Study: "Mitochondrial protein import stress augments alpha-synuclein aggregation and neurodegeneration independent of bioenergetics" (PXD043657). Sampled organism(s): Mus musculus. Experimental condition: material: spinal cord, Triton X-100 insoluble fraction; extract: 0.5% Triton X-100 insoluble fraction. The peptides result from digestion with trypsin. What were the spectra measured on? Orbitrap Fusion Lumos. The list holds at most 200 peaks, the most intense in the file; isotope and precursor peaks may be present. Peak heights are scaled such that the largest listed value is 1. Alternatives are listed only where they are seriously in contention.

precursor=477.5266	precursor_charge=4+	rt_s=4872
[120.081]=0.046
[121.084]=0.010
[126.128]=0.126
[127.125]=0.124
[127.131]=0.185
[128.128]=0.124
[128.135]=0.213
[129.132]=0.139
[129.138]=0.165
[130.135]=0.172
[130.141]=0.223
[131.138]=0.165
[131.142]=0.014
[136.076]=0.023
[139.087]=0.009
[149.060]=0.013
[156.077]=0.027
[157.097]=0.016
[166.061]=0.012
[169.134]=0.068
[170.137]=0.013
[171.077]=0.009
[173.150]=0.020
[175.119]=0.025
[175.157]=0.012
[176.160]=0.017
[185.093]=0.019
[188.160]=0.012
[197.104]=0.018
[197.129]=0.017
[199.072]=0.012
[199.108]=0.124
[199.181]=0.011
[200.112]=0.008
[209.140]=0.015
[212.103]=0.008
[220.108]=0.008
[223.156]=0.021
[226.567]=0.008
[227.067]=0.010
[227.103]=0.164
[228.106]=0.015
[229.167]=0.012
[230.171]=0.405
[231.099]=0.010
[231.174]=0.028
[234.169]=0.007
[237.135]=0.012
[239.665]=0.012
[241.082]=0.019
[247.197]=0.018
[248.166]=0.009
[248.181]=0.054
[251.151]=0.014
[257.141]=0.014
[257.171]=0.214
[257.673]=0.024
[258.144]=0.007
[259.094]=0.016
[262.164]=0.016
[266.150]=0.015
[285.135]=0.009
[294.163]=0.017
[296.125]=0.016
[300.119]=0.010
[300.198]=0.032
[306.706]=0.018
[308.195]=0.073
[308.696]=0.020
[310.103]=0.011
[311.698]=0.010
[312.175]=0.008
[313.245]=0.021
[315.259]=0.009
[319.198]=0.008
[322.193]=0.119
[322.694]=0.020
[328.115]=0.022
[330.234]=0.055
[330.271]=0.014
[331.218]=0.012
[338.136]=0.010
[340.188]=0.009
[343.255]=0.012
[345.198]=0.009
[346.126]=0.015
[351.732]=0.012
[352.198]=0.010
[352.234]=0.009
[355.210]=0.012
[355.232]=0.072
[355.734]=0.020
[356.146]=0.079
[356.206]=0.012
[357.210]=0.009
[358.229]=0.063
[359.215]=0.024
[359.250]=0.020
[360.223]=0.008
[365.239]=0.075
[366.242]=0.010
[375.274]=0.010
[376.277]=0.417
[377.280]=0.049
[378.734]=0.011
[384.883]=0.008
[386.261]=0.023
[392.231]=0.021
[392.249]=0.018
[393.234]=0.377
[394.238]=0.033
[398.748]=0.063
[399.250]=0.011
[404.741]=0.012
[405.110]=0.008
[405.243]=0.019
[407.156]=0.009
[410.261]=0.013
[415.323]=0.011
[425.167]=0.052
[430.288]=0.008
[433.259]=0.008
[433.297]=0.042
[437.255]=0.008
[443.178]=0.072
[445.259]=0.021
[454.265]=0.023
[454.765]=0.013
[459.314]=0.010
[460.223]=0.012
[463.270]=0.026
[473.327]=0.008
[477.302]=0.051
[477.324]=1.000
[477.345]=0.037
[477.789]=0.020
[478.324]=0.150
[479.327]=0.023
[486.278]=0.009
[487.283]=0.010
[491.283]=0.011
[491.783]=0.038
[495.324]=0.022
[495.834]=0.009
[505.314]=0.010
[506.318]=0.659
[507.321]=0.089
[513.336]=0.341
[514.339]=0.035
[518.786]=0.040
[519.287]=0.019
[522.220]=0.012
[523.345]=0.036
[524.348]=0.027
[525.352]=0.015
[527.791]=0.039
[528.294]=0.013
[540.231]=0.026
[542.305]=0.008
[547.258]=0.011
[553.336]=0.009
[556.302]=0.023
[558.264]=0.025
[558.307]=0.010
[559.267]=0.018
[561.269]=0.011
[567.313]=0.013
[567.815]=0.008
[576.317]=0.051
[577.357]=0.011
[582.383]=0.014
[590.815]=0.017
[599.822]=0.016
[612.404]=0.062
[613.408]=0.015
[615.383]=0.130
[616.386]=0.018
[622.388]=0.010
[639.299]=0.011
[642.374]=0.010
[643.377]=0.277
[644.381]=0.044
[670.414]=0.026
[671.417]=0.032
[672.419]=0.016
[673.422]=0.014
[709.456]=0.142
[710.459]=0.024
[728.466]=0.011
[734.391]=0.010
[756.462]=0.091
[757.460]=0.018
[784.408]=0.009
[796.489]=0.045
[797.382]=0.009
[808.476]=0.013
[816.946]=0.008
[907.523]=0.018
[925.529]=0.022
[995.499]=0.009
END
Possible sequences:
  [TMT6plex]-YIHLPEESPVHK[TMT6plex]	99%
Modified residues: a TMT 6/10/11-plex tag on the N-terminus and a TMT 6/10/11-plex tag on K12
Formula: C83[13C]8H141N19[15N]2O23
Monoisotopic mass: 1906.0718 Da
Error: +2.9 ppm
Matched intensity: 70%
Cleavages seen: 11 of 11
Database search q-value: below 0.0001
Protein match: Erythrocyte membrane protein band 4.1 like 1 (Epb41l1, E9PV14)
Species: Mus musculus
Measured neutral mass: 1906.077 Da
Stretches of unproven order: none
Interpreted peaks: 376.28 y1 | 513.34 y2 | 257.17 y2(2+) | 612.40 y3 | 306.71 y3(2+) | 709.46 y4 | 355.23 y4(2+) | 796.49 y5 | 398.75 y5(2+) | 925.53 y6 | 463.27 y6(2+) | 527.79 y7(2+) | 352.20 y7(3+) | 576.32 y8(2+) | 393.23 b1 | 506.32 b2 | 643.38 b3 | 322.19 b3(2+) | 756.46 b4 | 378.73 b4(2+) | 491.78 b6(2+) | 556.30 b7(2+) | 599.82 b8(2+) | 359.25 y1-NH3 | 495.32 y2-H2O | 907.52 y6-H2O | 454.27 y6-H2O(2+) | 518.79 y7-H2O(2+) | 567.31 y8-H2O(2+) | 590.82 b8-H2O(2+) | 365.24 a1 | 615.38 a3 | 728.47 a4 | 157.10 internal SP-CO | 169.13 internal PV-CO | 185.09 internal SP | 197.13 internal PV | 199.11 internal PE-CO | 209.14 internal VH-CO | 223.16 internal IH-CO | 227.10 internal PE | 231.10 internal EE-CO | 237.14 internal VH | 241.08 internal EE-H2O | 251.15 internal IH | 259.09 internal EE | 328.12 internal EES-H2O | 338.14 internal PEE-H2O | 340.19 internal LPE | 346.13 internal EES | 356.15 internal PEE | 443.18 internal PEES | 540.23 internal PEESP | 639.30 internal PEESPV | 136.08 immonium Y | 230.17 whole tag | 126.13 tag reporter | 127.13 tag reporter | 127.13 tag reporter | 128.13 tag reporter | 128.14 tag reporter | 129.13 tag reporter | 129.14 tag reporter | 130.14 tag reporter | 130.14 tag reporter | 131.14 tag reporter | 131.14 tag reporter | 170.14 internal PV-CO 13C | 200.11 internal PE-CO 13C | 228.11 internal PE 13C | 231.17 whole tag 13C | 257.67 y2(2+) 13C | 322.69 b3(2+) 13C | 355.73 y4(2+) 13C | 366.24 a1 13C | 377.28 y1 13C | 394.24 b1 13C | 399.25 y5(2+) 13C | 454.77 y6-H2O(2+) 13C | 507.32 b2 13C | 514.34 y2 13C | 519.29 y7-H2O(2+) 13C | 528.29 y7(2+) 13C | 567.82 y8-H2O(2+) 13C | 613.41 y3 13C | 616.39 a3 13C | 644.38 b3 13C | 710.46 y4 13C | 757.46 b4 13C